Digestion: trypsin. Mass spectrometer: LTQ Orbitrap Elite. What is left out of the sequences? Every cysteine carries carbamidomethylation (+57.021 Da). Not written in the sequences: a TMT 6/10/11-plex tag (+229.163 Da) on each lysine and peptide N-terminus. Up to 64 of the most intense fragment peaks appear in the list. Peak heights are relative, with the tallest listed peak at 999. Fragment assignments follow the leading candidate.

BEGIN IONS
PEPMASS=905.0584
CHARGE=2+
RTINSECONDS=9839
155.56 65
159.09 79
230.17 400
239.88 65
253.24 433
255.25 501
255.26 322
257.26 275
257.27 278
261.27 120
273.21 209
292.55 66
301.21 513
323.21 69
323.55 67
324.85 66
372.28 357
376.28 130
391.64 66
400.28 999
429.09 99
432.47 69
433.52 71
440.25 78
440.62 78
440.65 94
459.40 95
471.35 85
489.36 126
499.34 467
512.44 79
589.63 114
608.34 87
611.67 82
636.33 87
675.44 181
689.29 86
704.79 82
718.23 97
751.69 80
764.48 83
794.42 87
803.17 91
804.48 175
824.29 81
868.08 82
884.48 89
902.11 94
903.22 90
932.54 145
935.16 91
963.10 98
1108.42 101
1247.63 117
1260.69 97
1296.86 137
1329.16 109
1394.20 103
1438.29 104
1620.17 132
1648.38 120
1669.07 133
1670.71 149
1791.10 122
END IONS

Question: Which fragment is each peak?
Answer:
ion	m/z
y1 +K	376.28
y2 +I	489.36
y3 +W	675.44
y4 +E	804.48
y5 +Q	932.54
b1 +A	301.21
b2 +V	400.28
b3 +V	499.34
b6 +PPA	764.48
a1	273.21
a2	372.28
a3	471.35
internal PPALQE	636.33
W immonium	159.09
intact tag	230.17

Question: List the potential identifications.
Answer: AVVPPALQEWIK
Probability: 99%
Not ruled out: n/a

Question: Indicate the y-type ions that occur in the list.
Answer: y1, y2, y3, y4 and y5.

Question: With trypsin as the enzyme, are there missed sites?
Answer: No missed cleavages.